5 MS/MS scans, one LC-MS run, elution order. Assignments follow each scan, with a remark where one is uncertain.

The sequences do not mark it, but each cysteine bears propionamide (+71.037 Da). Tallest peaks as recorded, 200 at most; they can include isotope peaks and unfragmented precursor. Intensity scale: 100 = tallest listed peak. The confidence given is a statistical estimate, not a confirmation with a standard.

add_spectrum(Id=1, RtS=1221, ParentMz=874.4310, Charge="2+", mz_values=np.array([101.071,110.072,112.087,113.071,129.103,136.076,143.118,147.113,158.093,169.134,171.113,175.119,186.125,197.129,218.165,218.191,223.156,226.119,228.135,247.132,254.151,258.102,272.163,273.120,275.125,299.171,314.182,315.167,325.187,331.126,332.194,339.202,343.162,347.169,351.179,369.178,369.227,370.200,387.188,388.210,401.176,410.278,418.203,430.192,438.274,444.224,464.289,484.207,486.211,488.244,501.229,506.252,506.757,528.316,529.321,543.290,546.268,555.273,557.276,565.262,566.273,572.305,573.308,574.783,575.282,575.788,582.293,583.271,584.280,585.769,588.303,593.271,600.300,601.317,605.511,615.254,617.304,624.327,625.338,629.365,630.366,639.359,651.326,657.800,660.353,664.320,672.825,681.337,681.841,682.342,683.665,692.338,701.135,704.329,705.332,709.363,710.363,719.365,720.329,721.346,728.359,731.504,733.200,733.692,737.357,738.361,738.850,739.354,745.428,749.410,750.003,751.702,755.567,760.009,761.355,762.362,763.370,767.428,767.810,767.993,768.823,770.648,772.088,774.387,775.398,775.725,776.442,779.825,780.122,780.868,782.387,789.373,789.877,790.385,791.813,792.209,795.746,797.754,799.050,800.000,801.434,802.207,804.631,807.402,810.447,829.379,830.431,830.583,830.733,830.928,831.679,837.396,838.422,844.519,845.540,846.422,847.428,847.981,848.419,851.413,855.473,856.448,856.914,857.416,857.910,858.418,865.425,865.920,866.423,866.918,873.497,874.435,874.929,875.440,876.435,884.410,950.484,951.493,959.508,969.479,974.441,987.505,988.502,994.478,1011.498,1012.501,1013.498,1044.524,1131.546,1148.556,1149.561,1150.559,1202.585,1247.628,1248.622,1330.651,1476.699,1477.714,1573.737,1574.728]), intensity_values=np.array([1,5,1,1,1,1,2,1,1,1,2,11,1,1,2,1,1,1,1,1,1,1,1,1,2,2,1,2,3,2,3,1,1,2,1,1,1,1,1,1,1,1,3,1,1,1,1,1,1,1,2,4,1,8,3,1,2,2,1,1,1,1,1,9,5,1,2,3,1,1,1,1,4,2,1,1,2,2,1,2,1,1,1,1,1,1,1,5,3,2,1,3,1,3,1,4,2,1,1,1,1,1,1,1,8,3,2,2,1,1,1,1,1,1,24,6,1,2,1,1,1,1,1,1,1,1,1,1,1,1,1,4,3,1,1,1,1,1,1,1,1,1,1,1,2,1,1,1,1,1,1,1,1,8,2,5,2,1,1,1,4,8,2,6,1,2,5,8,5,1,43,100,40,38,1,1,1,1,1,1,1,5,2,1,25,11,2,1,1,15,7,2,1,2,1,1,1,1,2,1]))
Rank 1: unassigned
Measured neutral mass: 1746.847 Da

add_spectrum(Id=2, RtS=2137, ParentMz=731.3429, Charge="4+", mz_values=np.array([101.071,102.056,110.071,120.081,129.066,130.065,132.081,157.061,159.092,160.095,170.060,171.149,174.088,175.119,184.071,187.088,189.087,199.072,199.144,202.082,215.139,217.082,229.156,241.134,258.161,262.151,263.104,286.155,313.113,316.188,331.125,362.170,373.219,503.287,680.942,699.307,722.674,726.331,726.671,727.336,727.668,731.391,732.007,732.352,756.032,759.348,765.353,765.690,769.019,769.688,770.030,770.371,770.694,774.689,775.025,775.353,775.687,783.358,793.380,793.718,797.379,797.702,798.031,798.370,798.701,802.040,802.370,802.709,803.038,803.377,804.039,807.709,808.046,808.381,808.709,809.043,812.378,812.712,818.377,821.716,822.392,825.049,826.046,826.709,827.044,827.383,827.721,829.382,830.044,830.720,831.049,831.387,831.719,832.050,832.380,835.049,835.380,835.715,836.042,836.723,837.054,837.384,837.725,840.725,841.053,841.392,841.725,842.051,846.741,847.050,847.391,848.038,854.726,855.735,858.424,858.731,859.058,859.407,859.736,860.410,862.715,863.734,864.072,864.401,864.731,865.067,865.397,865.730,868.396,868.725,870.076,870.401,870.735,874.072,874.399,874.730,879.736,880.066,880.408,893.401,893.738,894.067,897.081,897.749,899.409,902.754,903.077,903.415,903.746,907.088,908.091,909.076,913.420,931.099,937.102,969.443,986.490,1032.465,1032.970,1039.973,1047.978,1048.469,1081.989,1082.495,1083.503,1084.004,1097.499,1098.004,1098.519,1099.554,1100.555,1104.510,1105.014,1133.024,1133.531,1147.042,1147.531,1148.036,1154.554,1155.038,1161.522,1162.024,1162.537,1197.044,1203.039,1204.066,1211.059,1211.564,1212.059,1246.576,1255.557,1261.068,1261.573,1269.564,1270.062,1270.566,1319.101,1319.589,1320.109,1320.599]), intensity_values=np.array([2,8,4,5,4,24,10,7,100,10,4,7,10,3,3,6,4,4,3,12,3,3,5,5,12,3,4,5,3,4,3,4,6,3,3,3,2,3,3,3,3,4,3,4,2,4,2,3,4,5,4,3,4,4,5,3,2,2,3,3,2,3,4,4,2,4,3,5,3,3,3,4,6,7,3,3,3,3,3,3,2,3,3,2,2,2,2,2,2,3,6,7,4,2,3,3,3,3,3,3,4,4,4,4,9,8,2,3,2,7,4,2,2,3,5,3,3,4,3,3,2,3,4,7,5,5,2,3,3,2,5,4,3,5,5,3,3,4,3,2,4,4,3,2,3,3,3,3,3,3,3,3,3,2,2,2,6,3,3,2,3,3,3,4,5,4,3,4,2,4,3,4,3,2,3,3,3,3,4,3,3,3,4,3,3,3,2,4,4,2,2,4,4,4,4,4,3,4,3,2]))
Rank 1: not identified
Measured neutral mass: 2921.342 Da

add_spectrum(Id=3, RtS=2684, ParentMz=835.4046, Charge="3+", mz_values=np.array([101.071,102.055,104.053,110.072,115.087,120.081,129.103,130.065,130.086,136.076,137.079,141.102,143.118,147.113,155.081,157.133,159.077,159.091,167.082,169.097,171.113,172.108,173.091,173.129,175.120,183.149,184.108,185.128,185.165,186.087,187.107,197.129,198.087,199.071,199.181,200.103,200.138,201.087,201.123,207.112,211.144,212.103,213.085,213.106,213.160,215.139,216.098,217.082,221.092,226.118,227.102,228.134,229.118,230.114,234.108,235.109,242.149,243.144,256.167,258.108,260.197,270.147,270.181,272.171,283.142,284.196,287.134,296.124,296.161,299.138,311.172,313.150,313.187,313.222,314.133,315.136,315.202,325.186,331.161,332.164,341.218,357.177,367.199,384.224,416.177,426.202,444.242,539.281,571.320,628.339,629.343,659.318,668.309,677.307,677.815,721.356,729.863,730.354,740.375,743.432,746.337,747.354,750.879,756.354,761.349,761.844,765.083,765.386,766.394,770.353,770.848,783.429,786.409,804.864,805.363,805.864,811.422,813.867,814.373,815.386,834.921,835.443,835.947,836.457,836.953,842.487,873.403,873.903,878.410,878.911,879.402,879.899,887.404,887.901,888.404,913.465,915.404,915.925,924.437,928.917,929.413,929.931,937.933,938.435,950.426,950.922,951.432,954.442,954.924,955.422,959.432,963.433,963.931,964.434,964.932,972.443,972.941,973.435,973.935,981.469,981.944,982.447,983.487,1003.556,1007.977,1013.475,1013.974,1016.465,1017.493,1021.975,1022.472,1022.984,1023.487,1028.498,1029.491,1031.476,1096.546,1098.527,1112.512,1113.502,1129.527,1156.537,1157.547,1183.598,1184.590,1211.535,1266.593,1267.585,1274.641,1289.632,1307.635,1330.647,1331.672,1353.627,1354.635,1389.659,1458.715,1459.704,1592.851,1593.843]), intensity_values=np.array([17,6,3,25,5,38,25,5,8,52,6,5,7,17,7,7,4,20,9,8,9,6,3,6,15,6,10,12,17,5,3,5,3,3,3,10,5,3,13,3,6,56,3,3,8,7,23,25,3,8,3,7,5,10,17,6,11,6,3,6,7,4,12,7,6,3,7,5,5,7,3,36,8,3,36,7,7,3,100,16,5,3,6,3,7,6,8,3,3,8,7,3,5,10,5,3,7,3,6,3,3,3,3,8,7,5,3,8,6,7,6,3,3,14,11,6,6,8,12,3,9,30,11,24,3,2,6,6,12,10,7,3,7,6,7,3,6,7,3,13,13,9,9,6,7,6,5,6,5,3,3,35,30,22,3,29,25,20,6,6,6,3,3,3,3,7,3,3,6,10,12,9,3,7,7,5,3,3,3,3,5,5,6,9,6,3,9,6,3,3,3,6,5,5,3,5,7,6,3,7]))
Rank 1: no confident match
Measured neutral mass: 2503.192 Da
Seems to contain ions of: QALALAVNKPAIIDAVFHGAGQPAK, 3+, precursor 834.14. Ions: 147.113 = y1, 200.103 = b2, 313.187 = b3, 315.202 = y3, 384.224 = b4, 571.320 = y6, 628.339 = y7

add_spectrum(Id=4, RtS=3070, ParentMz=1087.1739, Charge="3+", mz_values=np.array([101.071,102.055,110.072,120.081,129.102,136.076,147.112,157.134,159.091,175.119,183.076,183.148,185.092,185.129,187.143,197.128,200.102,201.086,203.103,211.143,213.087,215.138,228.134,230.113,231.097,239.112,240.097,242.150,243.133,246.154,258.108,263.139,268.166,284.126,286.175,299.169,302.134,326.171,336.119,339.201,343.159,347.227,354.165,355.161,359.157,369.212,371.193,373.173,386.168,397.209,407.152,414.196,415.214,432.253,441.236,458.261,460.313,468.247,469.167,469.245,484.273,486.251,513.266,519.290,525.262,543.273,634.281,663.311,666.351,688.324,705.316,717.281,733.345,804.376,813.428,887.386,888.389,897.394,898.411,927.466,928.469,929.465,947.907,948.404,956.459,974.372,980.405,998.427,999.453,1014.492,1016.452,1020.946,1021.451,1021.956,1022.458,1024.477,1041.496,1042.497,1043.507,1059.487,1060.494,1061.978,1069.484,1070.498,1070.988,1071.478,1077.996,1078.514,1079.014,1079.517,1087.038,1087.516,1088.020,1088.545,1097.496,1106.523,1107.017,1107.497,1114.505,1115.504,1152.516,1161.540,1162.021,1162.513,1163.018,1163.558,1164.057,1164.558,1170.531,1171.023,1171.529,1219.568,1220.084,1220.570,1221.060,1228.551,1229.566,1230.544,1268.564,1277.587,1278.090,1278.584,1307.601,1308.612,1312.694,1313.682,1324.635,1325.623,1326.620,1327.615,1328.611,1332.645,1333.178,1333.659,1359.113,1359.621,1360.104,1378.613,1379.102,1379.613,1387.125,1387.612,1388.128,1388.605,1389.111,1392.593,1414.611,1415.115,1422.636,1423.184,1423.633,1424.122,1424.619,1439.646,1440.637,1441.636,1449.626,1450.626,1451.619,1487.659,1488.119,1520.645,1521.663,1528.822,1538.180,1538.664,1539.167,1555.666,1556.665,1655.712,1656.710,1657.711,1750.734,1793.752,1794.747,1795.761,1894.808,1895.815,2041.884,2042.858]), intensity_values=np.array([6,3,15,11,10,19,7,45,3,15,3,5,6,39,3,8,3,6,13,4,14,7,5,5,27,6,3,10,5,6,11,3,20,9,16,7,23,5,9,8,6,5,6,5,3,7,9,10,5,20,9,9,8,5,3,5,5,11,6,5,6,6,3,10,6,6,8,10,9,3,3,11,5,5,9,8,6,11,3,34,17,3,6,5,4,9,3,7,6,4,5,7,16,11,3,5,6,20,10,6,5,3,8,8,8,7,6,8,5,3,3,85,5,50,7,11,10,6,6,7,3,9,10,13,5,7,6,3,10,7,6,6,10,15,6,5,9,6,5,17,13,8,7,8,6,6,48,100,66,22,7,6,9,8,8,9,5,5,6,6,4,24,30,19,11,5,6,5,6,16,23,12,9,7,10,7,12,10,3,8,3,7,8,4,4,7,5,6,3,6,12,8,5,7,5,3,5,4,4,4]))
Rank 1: unassigned
Measured neutral mass: 3258.500 Da

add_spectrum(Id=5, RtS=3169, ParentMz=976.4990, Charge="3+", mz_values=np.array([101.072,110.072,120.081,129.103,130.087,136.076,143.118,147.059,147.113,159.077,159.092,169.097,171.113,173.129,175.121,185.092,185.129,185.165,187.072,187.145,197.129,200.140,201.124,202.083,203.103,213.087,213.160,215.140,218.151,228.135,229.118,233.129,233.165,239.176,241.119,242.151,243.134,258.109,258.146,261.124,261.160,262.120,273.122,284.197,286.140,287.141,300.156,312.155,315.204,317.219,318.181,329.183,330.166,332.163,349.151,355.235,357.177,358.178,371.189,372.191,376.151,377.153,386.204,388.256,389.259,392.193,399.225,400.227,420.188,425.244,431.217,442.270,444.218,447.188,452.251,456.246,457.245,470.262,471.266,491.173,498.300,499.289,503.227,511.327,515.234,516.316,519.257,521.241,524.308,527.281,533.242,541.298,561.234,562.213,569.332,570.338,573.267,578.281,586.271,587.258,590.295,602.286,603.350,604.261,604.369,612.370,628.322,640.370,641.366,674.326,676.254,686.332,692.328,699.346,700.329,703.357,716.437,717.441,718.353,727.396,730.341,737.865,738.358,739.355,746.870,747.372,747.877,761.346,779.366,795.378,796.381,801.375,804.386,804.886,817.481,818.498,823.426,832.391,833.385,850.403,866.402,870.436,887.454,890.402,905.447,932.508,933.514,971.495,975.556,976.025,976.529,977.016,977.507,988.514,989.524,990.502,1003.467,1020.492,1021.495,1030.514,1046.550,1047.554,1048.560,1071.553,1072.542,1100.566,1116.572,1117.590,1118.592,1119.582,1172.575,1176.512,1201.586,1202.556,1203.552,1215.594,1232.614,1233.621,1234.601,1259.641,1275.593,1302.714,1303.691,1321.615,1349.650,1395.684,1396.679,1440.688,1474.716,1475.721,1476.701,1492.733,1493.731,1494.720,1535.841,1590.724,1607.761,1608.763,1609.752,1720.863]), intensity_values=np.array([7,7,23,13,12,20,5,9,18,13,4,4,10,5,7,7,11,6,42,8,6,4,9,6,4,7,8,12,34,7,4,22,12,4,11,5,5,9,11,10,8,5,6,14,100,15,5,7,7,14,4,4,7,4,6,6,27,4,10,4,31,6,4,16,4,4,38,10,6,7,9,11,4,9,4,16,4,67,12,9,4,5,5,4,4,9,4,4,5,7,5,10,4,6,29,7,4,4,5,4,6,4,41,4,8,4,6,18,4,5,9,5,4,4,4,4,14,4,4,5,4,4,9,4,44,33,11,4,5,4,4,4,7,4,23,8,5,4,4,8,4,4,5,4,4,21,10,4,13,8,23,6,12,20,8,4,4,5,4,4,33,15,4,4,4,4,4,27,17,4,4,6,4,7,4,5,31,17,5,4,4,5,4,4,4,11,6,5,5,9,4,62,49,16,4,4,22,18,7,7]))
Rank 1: no peptide assigned
Measured neutral mass: 2926.475 Da

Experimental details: Digestion was done with trypsin. Spectra were acquired on Q Exactive.